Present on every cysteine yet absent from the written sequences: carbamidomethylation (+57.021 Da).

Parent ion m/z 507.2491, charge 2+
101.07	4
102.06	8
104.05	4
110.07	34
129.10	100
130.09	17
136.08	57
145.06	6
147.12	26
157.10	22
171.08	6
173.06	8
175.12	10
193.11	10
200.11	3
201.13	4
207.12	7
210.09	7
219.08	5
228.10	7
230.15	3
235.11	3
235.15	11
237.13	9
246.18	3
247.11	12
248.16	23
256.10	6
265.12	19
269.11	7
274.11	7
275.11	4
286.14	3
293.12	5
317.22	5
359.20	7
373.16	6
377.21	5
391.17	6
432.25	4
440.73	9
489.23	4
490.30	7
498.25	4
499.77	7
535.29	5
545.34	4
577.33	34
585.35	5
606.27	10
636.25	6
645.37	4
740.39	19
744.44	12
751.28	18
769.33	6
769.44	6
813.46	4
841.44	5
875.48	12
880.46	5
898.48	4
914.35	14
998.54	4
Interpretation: DGTYSLETK
Confidence in the match: very high
Formula: C43H68N10O18
Theoretical neutral mass: 1012.4713 Da
Error: +12.2 ppm
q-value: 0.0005
Order not shown by the fragments: D1-G2
Matched peaks: imm E (102.06); y1-18 (129.10); y1-17 (130.09); imm Y (136.08); a2 (145.06); y1 (147.12); b2 (173.06); y2-18 (230.15); y2 (248.16); b3-18 (256.10); b3 (274.11); y3-18 (359.20); y3 (377.21); y8-18^2+ (440.73); y4 (490.30); prec-18^2+ (498.25); y5 (577.33); y6 (740.39); y7 (841.44); y8-18 (880.46)

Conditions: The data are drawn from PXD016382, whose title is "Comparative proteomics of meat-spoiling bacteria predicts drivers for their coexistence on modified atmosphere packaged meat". Conditions of this sample: material: bacterial cells; medium: meat simulation medium; time: exponential growth phase. Digested with trypsin. Precursors were fragmented using HCD; instrument: Q Exactive HF-X.